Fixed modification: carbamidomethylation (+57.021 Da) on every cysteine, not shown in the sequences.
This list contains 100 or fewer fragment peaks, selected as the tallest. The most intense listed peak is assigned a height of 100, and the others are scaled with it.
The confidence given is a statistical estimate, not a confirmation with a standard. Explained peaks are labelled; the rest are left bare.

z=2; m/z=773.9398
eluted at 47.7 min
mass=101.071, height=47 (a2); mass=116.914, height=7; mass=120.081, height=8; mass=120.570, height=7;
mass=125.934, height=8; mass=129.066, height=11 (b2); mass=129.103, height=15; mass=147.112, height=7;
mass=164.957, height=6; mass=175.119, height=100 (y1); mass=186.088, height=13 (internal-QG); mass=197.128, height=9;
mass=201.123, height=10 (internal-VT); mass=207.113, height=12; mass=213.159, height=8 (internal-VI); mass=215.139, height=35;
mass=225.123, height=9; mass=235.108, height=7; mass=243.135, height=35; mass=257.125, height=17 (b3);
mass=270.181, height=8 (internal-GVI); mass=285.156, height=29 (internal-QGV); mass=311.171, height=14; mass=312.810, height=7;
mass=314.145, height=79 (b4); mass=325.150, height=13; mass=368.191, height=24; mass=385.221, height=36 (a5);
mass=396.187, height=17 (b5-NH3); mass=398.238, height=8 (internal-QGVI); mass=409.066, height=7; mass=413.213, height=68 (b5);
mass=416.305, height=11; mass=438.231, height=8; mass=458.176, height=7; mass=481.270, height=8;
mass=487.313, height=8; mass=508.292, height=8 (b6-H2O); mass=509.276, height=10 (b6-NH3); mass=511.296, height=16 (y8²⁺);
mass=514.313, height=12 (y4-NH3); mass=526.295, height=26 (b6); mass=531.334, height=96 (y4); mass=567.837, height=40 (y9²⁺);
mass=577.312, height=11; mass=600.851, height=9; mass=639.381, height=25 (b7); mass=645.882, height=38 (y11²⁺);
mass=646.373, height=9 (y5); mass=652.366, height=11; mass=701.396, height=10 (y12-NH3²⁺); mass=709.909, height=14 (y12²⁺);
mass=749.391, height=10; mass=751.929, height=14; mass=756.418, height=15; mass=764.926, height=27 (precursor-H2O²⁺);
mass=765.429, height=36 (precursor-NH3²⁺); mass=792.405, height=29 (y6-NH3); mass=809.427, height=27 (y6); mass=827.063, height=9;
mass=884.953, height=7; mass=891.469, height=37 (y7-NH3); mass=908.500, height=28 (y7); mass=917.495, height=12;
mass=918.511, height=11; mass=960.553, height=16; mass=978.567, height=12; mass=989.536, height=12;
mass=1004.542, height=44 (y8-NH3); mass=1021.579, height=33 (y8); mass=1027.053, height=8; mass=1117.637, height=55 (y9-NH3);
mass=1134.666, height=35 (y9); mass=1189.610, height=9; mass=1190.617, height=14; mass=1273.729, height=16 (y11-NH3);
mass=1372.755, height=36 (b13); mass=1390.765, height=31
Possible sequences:
- GAQGVILVYDVTRR - near certain
Chemical formula: C68H115N21O20
Intensity explained: 71%
Bond coverage: 10 of 13
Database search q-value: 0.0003
Organism: Homo sapiens
Order taken from the database: G1-A2, V11-R13

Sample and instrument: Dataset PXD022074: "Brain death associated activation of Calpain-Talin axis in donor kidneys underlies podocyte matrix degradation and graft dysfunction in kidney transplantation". The sample is from Homo sapiens. Sample details: run type: fraction series; material: kidney cortex biopsy, pooled; fraction: gel slice 20. Enzymatic digestion was performed using trypsin. Spectra from Q Exactive HF.